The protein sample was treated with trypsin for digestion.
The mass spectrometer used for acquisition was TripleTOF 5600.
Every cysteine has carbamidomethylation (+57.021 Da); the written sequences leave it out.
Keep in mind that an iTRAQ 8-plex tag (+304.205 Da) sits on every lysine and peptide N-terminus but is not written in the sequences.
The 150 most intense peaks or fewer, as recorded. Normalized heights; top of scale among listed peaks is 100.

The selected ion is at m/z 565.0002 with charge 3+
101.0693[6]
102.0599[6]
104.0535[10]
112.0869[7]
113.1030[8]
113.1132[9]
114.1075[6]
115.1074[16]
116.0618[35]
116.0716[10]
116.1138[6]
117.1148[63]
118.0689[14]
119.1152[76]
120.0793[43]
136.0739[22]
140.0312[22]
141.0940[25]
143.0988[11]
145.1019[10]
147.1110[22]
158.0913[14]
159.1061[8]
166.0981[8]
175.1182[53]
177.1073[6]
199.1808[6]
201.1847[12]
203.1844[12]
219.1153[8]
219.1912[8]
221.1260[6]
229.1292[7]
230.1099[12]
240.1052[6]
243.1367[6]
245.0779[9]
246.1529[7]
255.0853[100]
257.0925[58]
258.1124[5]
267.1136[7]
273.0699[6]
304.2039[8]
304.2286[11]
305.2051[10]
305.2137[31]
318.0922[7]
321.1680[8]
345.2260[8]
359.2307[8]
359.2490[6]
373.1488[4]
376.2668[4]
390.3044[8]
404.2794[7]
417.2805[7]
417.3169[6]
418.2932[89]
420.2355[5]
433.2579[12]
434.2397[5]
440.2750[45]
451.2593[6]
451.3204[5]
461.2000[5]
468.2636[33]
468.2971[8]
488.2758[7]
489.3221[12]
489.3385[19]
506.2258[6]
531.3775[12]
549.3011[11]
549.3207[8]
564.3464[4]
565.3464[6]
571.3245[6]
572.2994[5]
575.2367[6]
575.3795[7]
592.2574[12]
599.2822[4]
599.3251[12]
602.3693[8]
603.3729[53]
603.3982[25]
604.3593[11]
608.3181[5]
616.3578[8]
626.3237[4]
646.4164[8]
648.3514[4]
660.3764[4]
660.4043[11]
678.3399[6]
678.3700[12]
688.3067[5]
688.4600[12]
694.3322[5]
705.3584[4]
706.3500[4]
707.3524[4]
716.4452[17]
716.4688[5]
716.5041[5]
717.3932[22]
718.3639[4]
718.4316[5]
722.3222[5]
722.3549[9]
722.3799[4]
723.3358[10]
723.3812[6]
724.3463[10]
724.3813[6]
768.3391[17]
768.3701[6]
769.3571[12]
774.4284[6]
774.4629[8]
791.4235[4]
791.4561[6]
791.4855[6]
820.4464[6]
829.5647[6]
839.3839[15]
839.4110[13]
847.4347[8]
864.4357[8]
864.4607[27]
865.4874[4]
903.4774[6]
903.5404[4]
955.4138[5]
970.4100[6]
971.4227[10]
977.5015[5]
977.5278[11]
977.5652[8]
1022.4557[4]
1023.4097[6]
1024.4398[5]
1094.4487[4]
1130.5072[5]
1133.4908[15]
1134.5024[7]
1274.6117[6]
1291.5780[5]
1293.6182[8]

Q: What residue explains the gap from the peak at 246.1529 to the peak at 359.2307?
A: Observed difference: 113.0778. Matching residue: leucine or isoleucine (L/I). Residue mass: 113.0841.

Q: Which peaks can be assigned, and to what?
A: y1 175.1182; y2 246.1529; y3 359.2307; y4 488.2758; y6 717.3932; y7 864.4607; y8 977.5278; b1 418.2932; b2 489.3385; b3 603.3729; b4 716.4452; y1-NH3 158.0913; y2-NH3 229.1292; y5-NH3 599.3251; y7-NH3 847.4347; a1 390.3044; a3 575.3795; a4 688.4600; imm(Q) 101.0693; imm(R-NH3) 112.0869; tag reporter 113.1030; tag reporter 113.1132; tag reporter 114.1075; tag reporter 115.1074; tag reporter 116.1138; tag reporter 117.1148; tag reporter 119.1152

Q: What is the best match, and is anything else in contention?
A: {"LANILFTQELAR": "99%"}

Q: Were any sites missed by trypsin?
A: None.